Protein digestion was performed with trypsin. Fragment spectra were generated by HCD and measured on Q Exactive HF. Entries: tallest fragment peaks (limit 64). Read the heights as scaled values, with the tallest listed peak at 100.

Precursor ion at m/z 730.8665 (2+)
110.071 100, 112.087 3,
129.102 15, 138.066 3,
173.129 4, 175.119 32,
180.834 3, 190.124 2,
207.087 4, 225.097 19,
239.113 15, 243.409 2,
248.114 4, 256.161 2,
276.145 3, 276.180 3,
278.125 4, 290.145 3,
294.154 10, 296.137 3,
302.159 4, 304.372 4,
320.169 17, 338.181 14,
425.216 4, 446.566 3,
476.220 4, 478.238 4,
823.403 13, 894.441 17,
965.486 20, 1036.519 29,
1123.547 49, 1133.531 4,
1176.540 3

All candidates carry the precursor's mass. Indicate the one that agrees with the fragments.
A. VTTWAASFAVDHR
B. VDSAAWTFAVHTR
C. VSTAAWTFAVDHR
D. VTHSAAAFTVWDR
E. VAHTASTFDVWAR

Option D: VTHSAAAFTVWDR. Compare the matched b and y ions: 1 for A, 1 for B, 1 for C, 10 for D and 2 for E.

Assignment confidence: 99%
Marked peaks:
110.071	imm. H
112.087	imm. R-NH3
173.129	a2
175.119	y1
207.087	int. HS-H2O
225.097	int. HS
239.113	int. TH
290.145	y2
320.169	b3-H2O
338.181	b3
425.216	b4
476.220	y3
478.238	b5-H2O
823.403	y6
894.441	y7
965.486	y8
1036.519	y9
1123.547	y10